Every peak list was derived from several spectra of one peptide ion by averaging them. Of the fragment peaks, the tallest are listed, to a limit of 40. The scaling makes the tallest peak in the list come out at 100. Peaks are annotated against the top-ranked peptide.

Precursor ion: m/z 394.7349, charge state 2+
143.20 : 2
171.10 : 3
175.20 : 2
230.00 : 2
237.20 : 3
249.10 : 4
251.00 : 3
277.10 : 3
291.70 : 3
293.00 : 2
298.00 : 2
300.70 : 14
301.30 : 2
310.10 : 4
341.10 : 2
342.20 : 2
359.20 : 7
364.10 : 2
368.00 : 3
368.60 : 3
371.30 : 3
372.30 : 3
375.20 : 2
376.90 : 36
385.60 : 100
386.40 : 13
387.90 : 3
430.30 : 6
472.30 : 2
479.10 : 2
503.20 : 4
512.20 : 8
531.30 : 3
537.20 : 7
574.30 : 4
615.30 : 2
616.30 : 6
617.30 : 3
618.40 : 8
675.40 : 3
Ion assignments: 175.20 y1 +R; 531.30 y5; 618.40 y6 +S; 675.40 y7 +G; 171.10 b2 +LG; 300.70 y6-H2O(2+); 143.20 a2; 385.60 precursor-H2O(2+)
Best match: LGSTAALR
How sure: 99%
Alternatives: n/a
Modified residues: none
Theoretical neutral mass: 787.4552 Da
Intensity explained: 47%
Bond coverage: 4 of 7

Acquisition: Species of origin: Schizosaccharomyces pombe. The fragments were produced by CID. Expect fragment mass errors of up to 0.5 m/z.